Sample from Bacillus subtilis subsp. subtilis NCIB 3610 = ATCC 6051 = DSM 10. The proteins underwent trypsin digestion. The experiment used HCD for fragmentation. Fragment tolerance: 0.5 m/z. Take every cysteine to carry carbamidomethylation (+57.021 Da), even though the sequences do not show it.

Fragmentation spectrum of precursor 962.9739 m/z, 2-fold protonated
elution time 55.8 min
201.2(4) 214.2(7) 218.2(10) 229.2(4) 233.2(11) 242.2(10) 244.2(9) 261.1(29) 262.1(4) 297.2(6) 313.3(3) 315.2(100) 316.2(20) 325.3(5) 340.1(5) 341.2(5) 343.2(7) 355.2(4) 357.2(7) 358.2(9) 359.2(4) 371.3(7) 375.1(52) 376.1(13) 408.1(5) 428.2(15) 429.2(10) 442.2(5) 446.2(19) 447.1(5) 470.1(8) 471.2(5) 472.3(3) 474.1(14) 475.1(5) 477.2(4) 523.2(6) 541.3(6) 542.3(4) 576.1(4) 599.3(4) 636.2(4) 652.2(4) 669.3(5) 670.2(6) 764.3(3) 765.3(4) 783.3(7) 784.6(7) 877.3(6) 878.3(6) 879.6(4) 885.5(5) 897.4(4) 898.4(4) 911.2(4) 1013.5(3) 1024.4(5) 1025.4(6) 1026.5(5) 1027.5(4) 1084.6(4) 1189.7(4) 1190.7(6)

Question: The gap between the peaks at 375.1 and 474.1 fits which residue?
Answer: gap=99.0; residue=valine (V); residue mass=99.1

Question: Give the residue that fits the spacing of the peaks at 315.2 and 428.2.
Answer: Measured gap 113.0 versus residue mass 113.1: a match to leucine or isoleucine (L/I).

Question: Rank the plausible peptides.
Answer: MENVFDYEDIQLIPAK
Certainty: confident

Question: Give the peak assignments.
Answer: {"218.2": "y2+", "315.2": "y3+", "428.2": "y4+", "541.3": "y5+", "669.3": "y6+", "1189.7": "y10+", "261.1": "b2+", "375.1": "b3+", "474.1": "b4+", "201.2": "y2-NH3+", "297.2": "y3-H2O+", "357.2": "b3-H2O+", "358.2": "b3-NH3+", "233.2": "a2+", "446.2": "a4+", "376.1": "b3+ M+1", "475.1": "b4+ M+1"}